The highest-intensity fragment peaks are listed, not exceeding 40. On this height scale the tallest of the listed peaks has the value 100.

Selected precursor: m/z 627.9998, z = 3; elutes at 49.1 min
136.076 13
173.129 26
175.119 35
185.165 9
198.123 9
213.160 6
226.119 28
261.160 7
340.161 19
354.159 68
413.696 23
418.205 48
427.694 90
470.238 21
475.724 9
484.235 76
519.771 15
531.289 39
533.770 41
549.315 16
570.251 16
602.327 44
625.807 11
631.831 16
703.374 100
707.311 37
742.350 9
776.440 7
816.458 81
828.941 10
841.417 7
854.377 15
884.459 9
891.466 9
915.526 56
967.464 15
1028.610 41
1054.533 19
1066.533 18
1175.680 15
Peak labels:
| m/z | ion |
|---|---|
| 175.119 | y1 +R |
| 418.205 | y4 +GAD |
| 531.289 | y5 +L |
| 602.327 | y6 +A |
| 703.374 | y7 +T |
| 816.458 | y8 +I |
| 915.526 | y9 +V |
| 1028.610 | y10 +L |
| 1175.680 | y11 +F |
| 828.941 | y15^2+ |
| 226.119 | b2 +PQ |
| 570.251 | b5 +SEQ |
| 707.311 | b6 +H |
| 354.159 | b6^2+ |
| 854.377 | b7 +F |
| 427.694 | b7^2+ |
| 967.464 | b8 +L |
| 484.235 | b8^2+ |
| 1066.533 | b9 +V |
| 533.770 | b9^2+ |
| 884.459 | y16-NH3^2+ |
| 475.724 | b8-NH3^2+ |
| 631.831 | b11-H2O^2+ |
| 198.123 | a2 |
| 185.165 | internal LV-CO |
| 213.160 | internal LV |
| 261.160 | internal FL |
Peptide matches:
  PQSEQHFLVITALGADR (confidence 99%)
Formula: C83H132N24O26
Mass error: +1.7 ppm
Share of listed intensity explained: 83%
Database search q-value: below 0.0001
Source protein: Glycine cleavage system transcriptional repressor (GPY51_01095, A0A6L9JIC1)
Protein positions: 2-18
Organism: Photorhabdus laumondii
Observed mass: 1880.978 Da
Residues whose order the peaks leave open: P1-Q2, S3-Q5, G14-D16

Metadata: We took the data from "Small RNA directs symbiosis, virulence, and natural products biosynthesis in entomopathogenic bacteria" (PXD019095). Taxon: Photorhabdus laumondii. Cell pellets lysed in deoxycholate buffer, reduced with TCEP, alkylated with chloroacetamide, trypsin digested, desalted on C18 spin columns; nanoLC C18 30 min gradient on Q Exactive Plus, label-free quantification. The enzyme used for digestion was trypsin.